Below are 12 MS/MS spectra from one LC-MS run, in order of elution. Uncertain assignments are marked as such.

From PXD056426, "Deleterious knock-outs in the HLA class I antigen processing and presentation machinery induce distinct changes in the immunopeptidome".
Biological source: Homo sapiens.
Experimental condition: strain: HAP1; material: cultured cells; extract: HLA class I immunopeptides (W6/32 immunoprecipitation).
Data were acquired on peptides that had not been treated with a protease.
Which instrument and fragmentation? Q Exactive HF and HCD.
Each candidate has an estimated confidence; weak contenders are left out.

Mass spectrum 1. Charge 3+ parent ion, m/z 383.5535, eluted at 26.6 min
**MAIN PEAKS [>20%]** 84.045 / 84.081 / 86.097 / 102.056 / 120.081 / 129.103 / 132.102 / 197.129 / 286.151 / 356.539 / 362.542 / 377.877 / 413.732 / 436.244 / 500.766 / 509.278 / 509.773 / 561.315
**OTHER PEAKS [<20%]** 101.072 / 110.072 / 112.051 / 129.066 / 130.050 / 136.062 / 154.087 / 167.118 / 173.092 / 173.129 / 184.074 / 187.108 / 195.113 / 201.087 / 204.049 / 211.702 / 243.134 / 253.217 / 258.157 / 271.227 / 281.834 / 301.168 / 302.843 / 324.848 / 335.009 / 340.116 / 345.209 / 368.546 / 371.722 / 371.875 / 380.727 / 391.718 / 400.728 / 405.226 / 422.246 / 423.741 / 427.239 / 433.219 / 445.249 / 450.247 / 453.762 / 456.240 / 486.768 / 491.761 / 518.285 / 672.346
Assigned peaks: 132.102 [y1], 286.151 [b2], 433.219 [b3], 561.315 [b4], 345.209 [b5++], 380.727 [b6++], 445.249 [b7++], 509.278 [b8++], 243.134 [y2-NH3], 423.741 [y7-NH3++], 371.722 [b6-H2O++], 436.244 [b7-H2O++], 500.766 [b8-NH3++], 258.157 [a2], 405.226 [a3], 377.877 [prec-NH3+++], 173.092 [internal-AE-CO], 201.087 [internal-AE], 84.045 [imm E-H2O], 84.081 [imm K-NH3], 86.097 [imm L/I], 101.072 [imm Q], 102.056 [imm E], 120.081 [imm F]
Candidate: REFKKAEQL, probability 0.99
Precursor error: +3.2 ppm; Share of listed intensity explained: 51%; Protein's organism: Homo sapiens; Order taken from the database: R1-E2

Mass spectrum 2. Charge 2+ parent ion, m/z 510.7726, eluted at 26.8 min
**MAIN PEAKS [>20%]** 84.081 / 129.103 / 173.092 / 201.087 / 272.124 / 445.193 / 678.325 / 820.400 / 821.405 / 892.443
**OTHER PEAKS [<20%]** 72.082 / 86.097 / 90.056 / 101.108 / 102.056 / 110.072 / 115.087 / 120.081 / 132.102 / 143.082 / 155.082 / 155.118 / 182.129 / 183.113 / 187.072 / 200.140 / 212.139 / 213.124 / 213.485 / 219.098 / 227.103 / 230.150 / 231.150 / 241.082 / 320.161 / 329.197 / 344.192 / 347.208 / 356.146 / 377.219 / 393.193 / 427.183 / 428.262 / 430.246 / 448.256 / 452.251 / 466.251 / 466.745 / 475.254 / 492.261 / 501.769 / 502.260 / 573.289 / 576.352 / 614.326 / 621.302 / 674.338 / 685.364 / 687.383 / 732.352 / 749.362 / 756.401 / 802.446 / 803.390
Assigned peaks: 90.056 [y1], 219.098 [y2], 445.193 [y4], 573.289 [y5], 674.338 [y6], 821.405 [y7], 892.443 [y8], 200.140 [b2], 347.208 [b3], 448.256 [b4], 576.352 [b5], 802.446 [b7], 466.251 [b8++], 201.087 [y2-H2O], 427.183 [y4-H2O], 803.390 [y7-H2O], 182.129 [b2-H2O], 183.113 [b2-NH3], 329.197 [b3-H2O], 430.246 [b4-H2O], 101.108 [a1], 501.769 [prec-H2O++], 502.260 [prec-NH3++], 320.161 [internal-AFT], 356.146 [internal-PEE], 377.219 [internal-FTK], 84.081 [imm K-NH3], 102.056 [imm E], 120.081 [imm F]
Candidate: KAFTKPEEA, probability 0.99
Precursor error: +1.8 ppm; Share of listed intensity explained: 46%; Protein's organism: Homo sapiens; Order taken from the database: P6-E7

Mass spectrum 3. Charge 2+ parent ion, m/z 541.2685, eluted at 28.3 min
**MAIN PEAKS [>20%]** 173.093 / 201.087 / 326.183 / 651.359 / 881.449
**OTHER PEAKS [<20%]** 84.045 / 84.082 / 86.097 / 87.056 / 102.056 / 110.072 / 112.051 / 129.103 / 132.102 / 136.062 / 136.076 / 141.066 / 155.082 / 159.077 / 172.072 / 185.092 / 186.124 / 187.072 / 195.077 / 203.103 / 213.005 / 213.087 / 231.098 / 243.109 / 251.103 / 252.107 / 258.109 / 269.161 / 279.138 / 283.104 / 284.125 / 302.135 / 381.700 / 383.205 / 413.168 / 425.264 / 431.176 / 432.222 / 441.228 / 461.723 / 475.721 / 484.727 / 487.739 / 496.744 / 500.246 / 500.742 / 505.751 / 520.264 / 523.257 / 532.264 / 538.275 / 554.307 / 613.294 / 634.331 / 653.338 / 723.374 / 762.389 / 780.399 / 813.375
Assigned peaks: 132.102 [y1], 269.161 [y2], 425.264 [y3], 554.307 [y4], 651.359 [y5], 326.183 [y5++], 780.399 [y6], 881.449 [y7], 441.228 [y7++], 505.751 [y8++], 201.087 [b2], 302.135 [b3], 431.176 [b4], 813.375 [b7], 475.721 [b8++], 634.331 [y5-NH3], 762.389 [y6-H2O], 381.700 [y6-H2O++], 432.222 [y7-H2O++], 496.744 [y8-H2O++], 284.125 [b3-H2O], 413.168 [b4-H2O], 173.093 [a2], 532.264 [prec-H2O++], 203.103 [internal-ET-CO], 213.087 [internal-ET-H2O], 231.098 [internal-ET], 383.205 [internal-PER], 520.264 [internal-PERH], 84.045 [imm E-H2O], 86.097 [imm L/I], 102.056 [imm E], 110.072 [imm H]
Candidate: AETEPERHL, probability 0.99
Precursor error: +2.3 ppm; Share of listed intensity explained: 75%; Protein's organism: Homo sapiens; Order taken from the database: none

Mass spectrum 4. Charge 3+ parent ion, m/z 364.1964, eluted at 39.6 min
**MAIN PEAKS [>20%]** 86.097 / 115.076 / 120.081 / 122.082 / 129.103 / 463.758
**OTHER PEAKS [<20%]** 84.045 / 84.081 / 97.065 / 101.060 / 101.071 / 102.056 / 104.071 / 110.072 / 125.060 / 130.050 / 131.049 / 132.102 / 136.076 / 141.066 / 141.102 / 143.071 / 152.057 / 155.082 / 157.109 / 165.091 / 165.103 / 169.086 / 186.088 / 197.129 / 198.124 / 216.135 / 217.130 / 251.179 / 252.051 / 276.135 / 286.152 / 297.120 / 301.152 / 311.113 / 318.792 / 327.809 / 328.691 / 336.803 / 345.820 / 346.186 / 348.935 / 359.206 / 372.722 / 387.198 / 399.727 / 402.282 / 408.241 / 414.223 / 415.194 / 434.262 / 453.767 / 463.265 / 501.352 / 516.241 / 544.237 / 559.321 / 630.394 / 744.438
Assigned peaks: 132.102 [y1], 434.262 [y4], 286.152 [b2], 415.194 [b3], 544.237 [b4], 387.198 [a3], 516.241 [a4], 84.045 [imm E-H2O], 84.081 [imm K-NH3], 86.097 [imm L/I], 102.056 [imm E]
Candidate: REEELSKSL, probability 0.99
Precursor error: +0.7 ppm; Share of listed intensity explained: 23%; Protein's organism: Homo sapiens; Order taken from the database: R1-E2, S6-S8

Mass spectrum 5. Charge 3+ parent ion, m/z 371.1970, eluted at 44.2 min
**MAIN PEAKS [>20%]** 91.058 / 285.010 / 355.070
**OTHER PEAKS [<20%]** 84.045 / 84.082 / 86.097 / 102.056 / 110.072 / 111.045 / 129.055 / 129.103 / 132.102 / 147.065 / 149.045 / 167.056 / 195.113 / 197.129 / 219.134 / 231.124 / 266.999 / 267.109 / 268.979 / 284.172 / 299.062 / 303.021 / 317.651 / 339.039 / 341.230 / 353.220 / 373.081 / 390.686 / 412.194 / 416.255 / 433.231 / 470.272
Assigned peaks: 132.102 [y1], 219.134 [y2], 267.109 [b2], 390.686 [b6++], 317.651 [b5-H2O++], 84.045 [imm E-H2O], 84.082 [imm K-NH3], 86.097 [imm L/I], 102.056 [imm E], 110.072 [imm H]
Candidate: HEQKEQISL, probability 0.90
Precursor error: +2.0 ppm; Share of listed intensity explained: 13%; Protein's organism: Homo sapiens; Order taken from the database: H1-E2, Q3-Q6

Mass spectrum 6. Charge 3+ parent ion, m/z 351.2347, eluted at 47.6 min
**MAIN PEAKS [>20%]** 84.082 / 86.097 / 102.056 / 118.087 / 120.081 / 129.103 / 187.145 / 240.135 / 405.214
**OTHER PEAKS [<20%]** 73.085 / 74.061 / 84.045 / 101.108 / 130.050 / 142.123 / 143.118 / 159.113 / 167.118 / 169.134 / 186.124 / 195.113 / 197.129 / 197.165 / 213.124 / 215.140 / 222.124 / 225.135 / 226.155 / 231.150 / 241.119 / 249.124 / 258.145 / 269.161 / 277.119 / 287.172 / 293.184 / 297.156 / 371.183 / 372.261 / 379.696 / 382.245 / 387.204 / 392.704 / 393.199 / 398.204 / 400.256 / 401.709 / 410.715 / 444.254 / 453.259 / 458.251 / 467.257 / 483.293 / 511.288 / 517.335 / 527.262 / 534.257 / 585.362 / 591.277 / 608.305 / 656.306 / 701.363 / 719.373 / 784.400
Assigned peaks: 118.087 [y1], 585.362 [y5], 293.184 [y5++], 101.108 [a1], 84.045 [imm E-H2O], 84.082 [imm K-NH3], 86.097 [imm L/I], 102.056 [imm E]
Candidate: KLPKPLEKV, probability 0.70
Probable second peptide in the scan: KEFEGKTLV [z=3] - 258.145 [b2], 405.214 [b3], 517.335 [y5], 534.257 [b4], 591.277 [b5], 719.373 [b6]

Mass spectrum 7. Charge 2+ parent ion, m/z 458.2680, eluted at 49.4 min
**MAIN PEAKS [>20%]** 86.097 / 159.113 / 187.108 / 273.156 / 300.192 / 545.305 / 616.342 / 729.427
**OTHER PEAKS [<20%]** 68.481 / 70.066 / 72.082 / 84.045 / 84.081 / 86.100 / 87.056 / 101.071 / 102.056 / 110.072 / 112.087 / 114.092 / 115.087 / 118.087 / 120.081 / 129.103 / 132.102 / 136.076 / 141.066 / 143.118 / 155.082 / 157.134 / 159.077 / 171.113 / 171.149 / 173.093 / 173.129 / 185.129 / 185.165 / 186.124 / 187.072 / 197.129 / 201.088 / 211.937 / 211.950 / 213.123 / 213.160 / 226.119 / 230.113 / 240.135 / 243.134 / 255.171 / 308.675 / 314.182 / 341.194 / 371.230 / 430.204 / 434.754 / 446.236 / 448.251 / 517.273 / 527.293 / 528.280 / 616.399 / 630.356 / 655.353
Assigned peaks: 118.087 [y1], 448.251 [y4], 545.305 [y5], 273.156 [y5++], 616.342 [y6], 308.675 [y6++], 729.427 [y7], 187.108 [b2], 300.192 [b3], 371.230 [b4], 527.293 [y5-H2O], 528.280 [y5-NH3], 159.113 [a2], 157.134 [internal-IA-CO], 185.129 [internal-IA], 185.165 [internal-VI-CO], 213.160 [internal-VI], 341.194 [internal-PSR], 70.066 [imm P], 72.082 [imm V], 86.097 [imm L/I], 112.087 [imm R-NH3]
Candidate: SVIAPSRSV, probability 0.99
Precursor error: +3.2 ppm; Share of listed intensity explained: 77%; Protein's organism: Homo sapiens; Order taken from the database: S1-V2, S6-S8

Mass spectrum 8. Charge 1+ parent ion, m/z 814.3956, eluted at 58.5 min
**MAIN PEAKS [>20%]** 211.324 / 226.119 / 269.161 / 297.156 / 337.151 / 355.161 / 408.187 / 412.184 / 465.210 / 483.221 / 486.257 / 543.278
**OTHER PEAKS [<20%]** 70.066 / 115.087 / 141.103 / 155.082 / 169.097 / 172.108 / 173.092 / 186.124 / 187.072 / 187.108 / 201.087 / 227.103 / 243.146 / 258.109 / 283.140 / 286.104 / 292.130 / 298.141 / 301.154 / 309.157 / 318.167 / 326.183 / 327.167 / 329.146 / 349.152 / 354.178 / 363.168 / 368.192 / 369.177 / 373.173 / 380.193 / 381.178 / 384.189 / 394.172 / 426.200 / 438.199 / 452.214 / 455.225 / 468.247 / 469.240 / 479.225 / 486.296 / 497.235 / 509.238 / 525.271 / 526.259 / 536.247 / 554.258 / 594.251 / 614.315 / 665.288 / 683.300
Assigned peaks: 318.167 [y3], 486.257 [y5], 543.278 [y6], 614.315 [y7], 201.087 [b2], 329.146 [b4], 426.200 [b5], 497.235 [b6], 554.258 [b7], 683.300 [b8], 468.247 [y5-H2O], 525.271 [y6-H2O], 408.187 [b5-H2O], 479.225 [b6-H2O], 536.247 [b7-H2O], 665.288 [b8-H2O], 173.092 [a2], 469.240 [a6], 526.259 [a7], 226.119 [internal-AGP], 258.109 [internal-EAG], 283.140 [internal-GPAG], 297.156 [internal-AGPA], 355.161 [internal-EAGP], 70.066 [imm P]
Candidate: AEAGPAGEL, probability 0.99
Precursor error: +1.8 ppm; Share of listed intensity explained: 55%; Protein's organism: Homo sapiens; Order taken from the database: A1-E2

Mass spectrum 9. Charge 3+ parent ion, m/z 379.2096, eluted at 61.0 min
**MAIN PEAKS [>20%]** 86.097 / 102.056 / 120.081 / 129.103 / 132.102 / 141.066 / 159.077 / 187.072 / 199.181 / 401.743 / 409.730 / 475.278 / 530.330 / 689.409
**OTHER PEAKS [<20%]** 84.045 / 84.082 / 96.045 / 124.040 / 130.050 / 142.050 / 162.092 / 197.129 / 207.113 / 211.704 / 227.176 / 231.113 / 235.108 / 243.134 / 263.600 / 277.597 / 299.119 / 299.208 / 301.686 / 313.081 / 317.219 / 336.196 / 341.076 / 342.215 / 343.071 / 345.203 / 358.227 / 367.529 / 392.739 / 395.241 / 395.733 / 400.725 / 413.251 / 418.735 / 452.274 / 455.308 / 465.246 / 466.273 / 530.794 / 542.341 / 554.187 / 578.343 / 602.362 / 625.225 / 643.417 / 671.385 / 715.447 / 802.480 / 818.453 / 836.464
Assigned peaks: 132.102 [y1], 602.362 [y5], 301.686 [y5++], 715.447 [y6], 358.227 [y6++], 802.480 [y7], 401.743 [y7++], 475.278 [y8++], 187.072 [b2], 243.134 [y2-H2O], 392.739 [y7-H2O++], 466.273 [y8-H2O++], 530.794 [y9-H2O++], 159.077 [a2], 207.113 [internal-FS-CO], 235.108 [internal-FS], 455.308 [internal-LRGK], 84.045 [imm E-H2O], 84.082 [imm K-NH3], 86.097 [imm L/I], 102.056 [imm E], 120.081 [imm F]
Candidate: GEFSLRGKEL, probability 0.99
Precursor error: +3.2 ppm; Share of listed intensity explained: 52%; Protein's organism: Homo sapiens; Order taken from the database: G1-E2, R6-E9

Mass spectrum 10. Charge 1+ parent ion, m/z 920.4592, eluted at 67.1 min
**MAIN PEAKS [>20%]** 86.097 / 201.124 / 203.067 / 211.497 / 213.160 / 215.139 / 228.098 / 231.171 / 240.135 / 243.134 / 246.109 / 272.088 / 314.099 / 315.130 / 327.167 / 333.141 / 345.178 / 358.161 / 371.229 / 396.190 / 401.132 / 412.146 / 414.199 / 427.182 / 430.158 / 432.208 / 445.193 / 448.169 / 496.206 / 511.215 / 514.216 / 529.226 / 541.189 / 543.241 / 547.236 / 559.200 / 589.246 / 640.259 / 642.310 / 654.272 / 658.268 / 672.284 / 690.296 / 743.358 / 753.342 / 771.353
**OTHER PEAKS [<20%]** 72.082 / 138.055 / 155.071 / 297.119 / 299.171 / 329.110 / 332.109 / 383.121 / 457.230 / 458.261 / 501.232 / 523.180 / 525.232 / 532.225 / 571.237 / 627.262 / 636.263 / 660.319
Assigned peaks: 231.171 [y2], 243.134 [b2], 358.161 [b3], 445.193 [b4], 532.225 [b5], 589.246 [b6], 690.296 [b7], 213.160 [y2-H2O], 371.229 [y4-H2O], 458.261 [y5-H2O], 660.319 [y7-H2O], 427.182 [b4-H2O], 514.216 [b5-H2O], 571.237 [b6-H2O], 672.284 [b7-H2O], 771.353 [b8-H2O], 215.139 [a2], 228.098 [internal-SGT-H2O], 246.109 [internal-SGT], 314.099 [internal-EDS-H2O], 332.109 [internal-EDS], 333.141 [internal-SSGT], 345.178 [internal-SGTV], 72.082 [imm V], 86.097 [imm L/I]
Candidate: LEDSSGTVL, probability 0.99
Precursor error: +2.3 ppm; Share of listed intensity explained: 43%; Protein's organism: Homo sapiens; Order taken from the database: L1-E2, V8-L9

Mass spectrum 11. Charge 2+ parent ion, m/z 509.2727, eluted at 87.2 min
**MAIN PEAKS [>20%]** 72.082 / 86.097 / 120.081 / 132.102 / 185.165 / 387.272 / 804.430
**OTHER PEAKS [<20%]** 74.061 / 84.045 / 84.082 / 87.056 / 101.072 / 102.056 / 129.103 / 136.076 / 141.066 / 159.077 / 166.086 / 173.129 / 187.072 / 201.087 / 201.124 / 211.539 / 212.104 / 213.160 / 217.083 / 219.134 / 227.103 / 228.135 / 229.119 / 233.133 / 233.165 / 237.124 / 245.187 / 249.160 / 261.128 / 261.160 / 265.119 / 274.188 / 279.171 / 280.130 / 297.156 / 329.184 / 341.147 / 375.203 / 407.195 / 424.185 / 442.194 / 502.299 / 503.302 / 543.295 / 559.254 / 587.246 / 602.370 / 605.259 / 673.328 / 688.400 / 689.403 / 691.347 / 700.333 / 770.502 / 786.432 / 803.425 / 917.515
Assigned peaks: 132.102 [y1], 219.134 [y2], 261.160 [b2], 375.203 [b3], 543.295 [b5], 201.124 [y2-H2O], 329.184 [y3-H2O], 233.165 [a2], 297.156 [internal-PAQ], 84.045 [imm Q-NH3], 86.097 [imm L/I], 87.056 [imm N], 101.072 [imm Q], 120.081 [imm F]
Candidate: FLNPAQQSL, probability 0.98
Precursor error: +1.7 ppm; Share of listed intensity explained: 37%; Protein's organism: Homo sapiens; Order taken from the database: F1-L2, P4-A5
Probable second peptide in the scan: VLDSVDVRL [z=2] - 213.160 [b2], 387.272 [y3], 502.299 [y4], 688.400 [y6], 803.425 [y7]

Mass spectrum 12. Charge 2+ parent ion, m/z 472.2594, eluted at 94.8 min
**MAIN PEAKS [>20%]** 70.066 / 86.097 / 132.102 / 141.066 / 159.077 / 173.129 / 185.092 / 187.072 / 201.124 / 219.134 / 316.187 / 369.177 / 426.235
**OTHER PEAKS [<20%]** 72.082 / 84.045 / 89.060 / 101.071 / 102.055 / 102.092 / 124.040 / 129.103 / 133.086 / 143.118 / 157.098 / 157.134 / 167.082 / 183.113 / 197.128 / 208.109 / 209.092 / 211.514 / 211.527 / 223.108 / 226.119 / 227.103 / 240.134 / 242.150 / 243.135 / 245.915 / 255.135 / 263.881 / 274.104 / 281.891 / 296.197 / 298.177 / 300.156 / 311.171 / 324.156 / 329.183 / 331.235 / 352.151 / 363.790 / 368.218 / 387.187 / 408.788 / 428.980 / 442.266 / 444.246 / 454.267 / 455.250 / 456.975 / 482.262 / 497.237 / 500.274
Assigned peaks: 132.102 [y1], 219.134 [y2], 316.187 [y3], 444.246 [y4], 187.072 [b2], 300.156 [b3], 387.187 [b4], 500.274 [b5], 201.124 [y2-H2O], 298.177 [y3-H2O], 426.235 [y4-H2O], 369.177 [b4-H2O], 482.262 [b5-H2O], 159.077 [a2], 157.098 [internal-PS-CO], 167.082 [internal-PS-H2O], 185.092 [internal-PS], 226.119 [internal-QP], 242.150 [internal-IQ], 243.135 [internal-EL], 311.171 [internal-SIQ-H2O], 329.183 [internal-SIQ], 442.266 [internal-LSIQ], 70.066 [imm P], 84.045 [imm E-H2O], 86.097 [imm L/I], 101.071 [imm Q], 102.055 [imm E]
Candidate: GELSIQPSL, probability 0.99
Precursor error: +2.2 ppm; Share of listed intensity explained: 76%; Protein's organism: Homo sapiens; Order taken from the database: G1-E2